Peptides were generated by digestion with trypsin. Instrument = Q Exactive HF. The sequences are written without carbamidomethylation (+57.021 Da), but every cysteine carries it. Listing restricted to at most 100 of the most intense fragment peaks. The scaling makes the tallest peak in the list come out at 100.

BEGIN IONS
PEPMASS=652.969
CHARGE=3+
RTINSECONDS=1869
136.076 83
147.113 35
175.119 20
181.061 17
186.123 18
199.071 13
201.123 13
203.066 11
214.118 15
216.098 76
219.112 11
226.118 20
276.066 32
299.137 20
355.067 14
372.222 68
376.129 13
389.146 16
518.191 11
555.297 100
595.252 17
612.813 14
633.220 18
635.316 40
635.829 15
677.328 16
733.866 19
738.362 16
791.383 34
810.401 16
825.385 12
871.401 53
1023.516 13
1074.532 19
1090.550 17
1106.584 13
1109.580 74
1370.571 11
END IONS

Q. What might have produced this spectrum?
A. SQCDLEDPCNRPIPQK (prob. 99%)

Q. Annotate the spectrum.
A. 147.113 = y1 | 372.222 = y3 | 1109.580 = y9 | 555.297 = y9^2 | 612.813 = y10^2 | 677.328 = y11^2 | 733.866 = y12^2 | 791.383 = y13^2 | 871.401 = y14^2 | 216.098 = b2 | 376.129 = b3 | 199.071 = b2-NH3 | 226.118 = internal PQ | 276.066 = internal CD | 389.146 = internal CDL | 518.191 = internal CDLE